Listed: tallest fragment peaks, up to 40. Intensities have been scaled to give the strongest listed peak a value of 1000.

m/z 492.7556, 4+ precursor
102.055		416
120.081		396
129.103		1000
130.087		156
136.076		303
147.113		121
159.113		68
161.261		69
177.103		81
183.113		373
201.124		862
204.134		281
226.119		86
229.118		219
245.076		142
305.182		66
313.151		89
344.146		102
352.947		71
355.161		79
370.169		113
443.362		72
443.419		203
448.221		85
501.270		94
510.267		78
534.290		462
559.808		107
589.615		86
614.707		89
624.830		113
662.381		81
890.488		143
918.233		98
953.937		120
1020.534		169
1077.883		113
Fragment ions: 129.103 y1-18, 534.290 y6, 102.055 imm E, 120.081 imm F, 204.134 y2, 130.087 y1-17, 890.488 y9, 147.113 y1, 559.808 y11^2, 344.146 internal-VED, 501.270 y10-18^2, 226.119 b2-18, 448.221 b4, 662.381 y7, 510.267 y10^2, 305.182 y3
Possible identities: {"DKGFSSVEVEDLKGATTGK": "very high"}
Elemental formula: C84H138N22O32 | Calculated mass: 1966.9848 Da | Share of listed intensity explained: 51% | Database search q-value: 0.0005

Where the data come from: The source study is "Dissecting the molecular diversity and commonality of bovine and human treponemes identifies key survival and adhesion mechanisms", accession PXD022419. Conditions of this sample: material: cell pellet. The peptides result from digestion with trypsin. Spectrometer: Q Exactive.